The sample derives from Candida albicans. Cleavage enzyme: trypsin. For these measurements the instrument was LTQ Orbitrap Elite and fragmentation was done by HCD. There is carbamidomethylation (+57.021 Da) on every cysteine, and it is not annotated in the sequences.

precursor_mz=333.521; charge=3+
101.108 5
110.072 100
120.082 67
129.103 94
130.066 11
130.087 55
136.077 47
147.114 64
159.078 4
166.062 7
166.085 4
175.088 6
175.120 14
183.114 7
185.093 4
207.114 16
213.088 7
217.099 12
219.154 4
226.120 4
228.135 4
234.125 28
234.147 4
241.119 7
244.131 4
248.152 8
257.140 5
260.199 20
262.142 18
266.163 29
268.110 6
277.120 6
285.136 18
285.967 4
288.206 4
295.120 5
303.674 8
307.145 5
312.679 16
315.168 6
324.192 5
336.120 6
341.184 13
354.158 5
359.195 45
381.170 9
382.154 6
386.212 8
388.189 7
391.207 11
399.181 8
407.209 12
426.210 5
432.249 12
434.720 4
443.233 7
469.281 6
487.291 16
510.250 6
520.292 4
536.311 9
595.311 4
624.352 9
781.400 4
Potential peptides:
  INFHKPDK (99%)
PTMs: none
Elemental formula: C46H71N13O12
Calculated mass: 997.5345 Da
Intensity explained: 64%
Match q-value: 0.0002
From protein: HotDog ACOT-type domain-containing protein (CAALFM_C404160WA, Q5A5V8)
Residues the ladder does not order: none
Ion assignments: y1 (147.114); y2 (262.142); y3 (359.195); y4 (487.291); y5 (624.352); y5(2+) (312.679); y6(2+) (386.212); y7(2+) (443.233); b2 (228.135); y1-H2O (129.103); y1-NH3 (130.087); y2-H2O (244.131); y3-H2O (341.184); y4-H2O (469.281); y5-H2O(2+) (303.674); y7-NH3(2+) (434.720); int PD-CO (185.093); int PD (213.088); int FH-CO (257.140); int HK (266.163); int FH (285.136); int NFH (399.181); immonium K (101.108); immonium H (110.072); immonium F (120.082)